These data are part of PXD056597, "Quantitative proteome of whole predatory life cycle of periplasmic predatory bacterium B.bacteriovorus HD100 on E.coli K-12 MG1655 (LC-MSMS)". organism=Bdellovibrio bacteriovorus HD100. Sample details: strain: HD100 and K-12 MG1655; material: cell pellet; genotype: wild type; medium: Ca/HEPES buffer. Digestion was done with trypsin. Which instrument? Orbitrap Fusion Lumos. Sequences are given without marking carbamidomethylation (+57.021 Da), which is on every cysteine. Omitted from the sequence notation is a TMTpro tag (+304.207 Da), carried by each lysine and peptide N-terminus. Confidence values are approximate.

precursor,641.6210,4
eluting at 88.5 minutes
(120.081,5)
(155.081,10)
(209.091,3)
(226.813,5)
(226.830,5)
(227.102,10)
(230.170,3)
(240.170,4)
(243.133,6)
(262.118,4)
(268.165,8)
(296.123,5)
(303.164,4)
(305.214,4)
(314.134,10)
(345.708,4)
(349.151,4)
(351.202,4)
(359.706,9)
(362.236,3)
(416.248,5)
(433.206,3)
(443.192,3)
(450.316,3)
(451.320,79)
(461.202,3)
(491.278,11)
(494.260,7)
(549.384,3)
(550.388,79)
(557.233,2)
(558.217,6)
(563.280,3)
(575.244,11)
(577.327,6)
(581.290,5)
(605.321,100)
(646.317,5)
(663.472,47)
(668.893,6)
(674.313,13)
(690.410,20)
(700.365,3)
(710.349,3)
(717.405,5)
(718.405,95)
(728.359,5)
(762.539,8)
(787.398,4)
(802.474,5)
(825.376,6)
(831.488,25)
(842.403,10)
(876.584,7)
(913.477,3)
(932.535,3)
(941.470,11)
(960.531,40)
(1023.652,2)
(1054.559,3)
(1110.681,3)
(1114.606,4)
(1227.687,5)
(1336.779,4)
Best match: GENILEPGLPESFNVLVK
Posterior probability: 0.99
Modifications: only the fixed ones | Precursor mass error: -0.2 ppm | Share of listed intensity explained: 84% | Cleavages seen: 15 of 17 | Source protein: DNA-directed RNA polymerase subunit beta (rpoB, Q6MJ09) | Precursor neutral mass: 2562.455 Da | Order not shown by the fragments: P7-G8, P10-E11
Peak labels:
- 451.320: y1 +K
- 550.388: y2 +V
- 663.472: y3 +L
- 762.539: y4 +V
- 876.584: y5 +N
- 1023.652: y6 +F
- 1110.681: y7 +S
- 1336.779: y9 +PE
- 668.893: y9^2
- 802.474: y12^2 +PGL
- 362.236: b1 +G
- 491.278: b2 +E
- 605.321: b3 +N
- 718.405: b4 +I
- 831.488: b5 +L
- 960.531: b6 +E
- 1114.606: b8 +PG
- 1227.687: b9 +L
- 577.327: a3
- 690.410: a4
- 932.535: a6
- 155.081: internal PG
- 209.091: internal EP-18
- 227.102: internal EP
- 243.133: internal LE
- 262.118: internal FN
- 268.165: internal PGL
- 296.123: internal PES-18
- 314.134: internal PES
- 349.151: internal SFN
- 461.202: internal PESF
- 494.260: internal PGLPE
- 575.244: internal PESFN
- 581.290: internal PGLPES
- 674.313: internal PESFNV
- 120.081: F immonium
- 305.214: tag ion